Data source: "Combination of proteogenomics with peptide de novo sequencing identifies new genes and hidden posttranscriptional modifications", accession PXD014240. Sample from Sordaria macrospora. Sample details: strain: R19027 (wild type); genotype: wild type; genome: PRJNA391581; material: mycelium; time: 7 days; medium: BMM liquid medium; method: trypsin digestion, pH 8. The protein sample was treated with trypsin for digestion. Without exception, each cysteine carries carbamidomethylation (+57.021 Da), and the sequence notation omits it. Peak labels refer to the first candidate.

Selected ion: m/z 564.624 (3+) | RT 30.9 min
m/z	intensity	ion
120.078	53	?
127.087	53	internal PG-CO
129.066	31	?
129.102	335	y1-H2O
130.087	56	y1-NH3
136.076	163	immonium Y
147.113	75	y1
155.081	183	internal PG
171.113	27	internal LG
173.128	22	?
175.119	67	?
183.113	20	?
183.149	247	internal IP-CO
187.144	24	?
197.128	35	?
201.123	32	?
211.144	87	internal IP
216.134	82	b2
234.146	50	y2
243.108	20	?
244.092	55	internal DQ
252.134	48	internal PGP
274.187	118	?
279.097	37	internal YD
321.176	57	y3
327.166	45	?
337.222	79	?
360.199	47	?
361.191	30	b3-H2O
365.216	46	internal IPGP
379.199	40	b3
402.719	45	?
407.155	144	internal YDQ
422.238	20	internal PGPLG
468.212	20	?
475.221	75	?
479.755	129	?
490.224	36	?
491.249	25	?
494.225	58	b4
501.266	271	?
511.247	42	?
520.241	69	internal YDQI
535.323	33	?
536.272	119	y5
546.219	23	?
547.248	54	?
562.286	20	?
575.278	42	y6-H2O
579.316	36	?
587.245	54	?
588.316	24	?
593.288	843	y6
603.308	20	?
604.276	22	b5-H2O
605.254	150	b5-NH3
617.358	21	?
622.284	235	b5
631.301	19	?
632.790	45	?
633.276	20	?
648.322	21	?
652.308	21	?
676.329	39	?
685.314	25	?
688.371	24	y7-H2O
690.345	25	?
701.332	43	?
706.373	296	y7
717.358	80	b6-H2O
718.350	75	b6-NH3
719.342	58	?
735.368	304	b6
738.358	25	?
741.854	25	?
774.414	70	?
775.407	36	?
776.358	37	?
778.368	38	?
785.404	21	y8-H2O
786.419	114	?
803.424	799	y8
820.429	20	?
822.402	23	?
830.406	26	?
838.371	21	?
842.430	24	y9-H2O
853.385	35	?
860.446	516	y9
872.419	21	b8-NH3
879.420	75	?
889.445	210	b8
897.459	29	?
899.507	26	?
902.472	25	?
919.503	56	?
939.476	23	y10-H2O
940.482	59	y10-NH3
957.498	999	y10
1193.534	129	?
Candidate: SKYDQIPGPLGSQSSK, 99%
Mods: none
Formula: C73H118N20O26
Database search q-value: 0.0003
Source protein: Putative trihydroxynaphthalene reductase (tih, A7DWM6)
Location: 11-26
Organism: Sordaria macrospora
Order not fixed by the main ion series: S1-K2, S12-Q13